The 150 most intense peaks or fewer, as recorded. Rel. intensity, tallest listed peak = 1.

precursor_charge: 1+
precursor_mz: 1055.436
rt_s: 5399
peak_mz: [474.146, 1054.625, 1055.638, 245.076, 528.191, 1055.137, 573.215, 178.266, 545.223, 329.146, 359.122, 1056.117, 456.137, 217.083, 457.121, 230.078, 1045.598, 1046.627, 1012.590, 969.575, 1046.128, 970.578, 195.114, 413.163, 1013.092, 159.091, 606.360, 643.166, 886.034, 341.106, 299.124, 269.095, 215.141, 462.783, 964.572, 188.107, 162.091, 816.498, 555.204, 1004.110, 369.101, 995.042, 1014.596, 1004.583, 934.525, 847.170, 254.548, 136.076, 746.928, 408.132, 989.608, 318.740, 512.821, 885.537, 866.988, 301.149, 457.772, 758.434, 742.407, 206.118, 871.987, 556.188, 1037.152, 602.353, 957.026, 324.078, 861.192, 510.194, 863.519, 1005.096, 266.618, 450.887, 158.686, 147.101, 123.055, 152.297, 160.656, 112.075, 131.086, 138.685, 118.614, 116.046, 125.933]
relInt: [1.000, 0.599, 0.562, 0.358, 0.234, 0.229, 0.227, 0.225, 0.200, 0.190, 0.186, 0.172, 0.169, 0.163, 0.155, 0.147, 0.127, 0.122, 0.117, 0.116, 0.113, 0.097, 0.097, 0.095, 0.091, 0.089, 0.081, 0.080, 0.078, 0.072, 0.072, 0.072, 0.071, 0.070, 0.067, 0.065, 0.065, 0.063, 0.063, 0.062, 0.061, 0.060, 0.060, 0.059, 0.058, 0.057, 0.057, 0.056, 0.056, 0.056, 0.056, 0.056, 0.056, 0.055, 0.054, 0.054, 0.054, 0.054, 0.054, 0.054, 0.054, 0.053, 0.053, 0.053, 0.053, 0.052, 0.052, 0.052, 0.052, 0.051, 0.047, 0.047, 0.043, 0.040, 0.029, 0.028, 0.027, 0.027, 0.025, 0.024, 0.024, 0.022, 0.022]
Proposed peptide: DENDVITCF
Confidence in the match: 0.99
Modified residues: none | Elemental formula: C44H66N10O18S | Explained intensity: 32% | Bonds covered: 5 of 8 | From protein: Heterogeneous nuclear ribonucleoprotein U (HNRNPU, Q00839) | Residues: 401-409 | Measured neutral mass: 1054.429 Da | Stretches of unproven order: D1-E2, I6-T7, C8-F9
Labelled peaks:
- a2, 217.083
- b2, 245.076
- y2, 269.095
- int NDV, 329.146
- b3, 359.122
- b4-18, 456.137
- b4-17, 457.121
- b4, 474.146
- a5, 545.223
- b5-18, 555.204
- b5-17, 556.188
- b5, 573.215

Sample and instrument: Species: Homo sapiens. Experimental condition: clinical group: acute myeloid leukemia; extract: HLA-bound peptides (immunoprecipitation). No enzymatic digestion preceded the measurement of these peptides. The spectra were recorded with HCD fragmentation.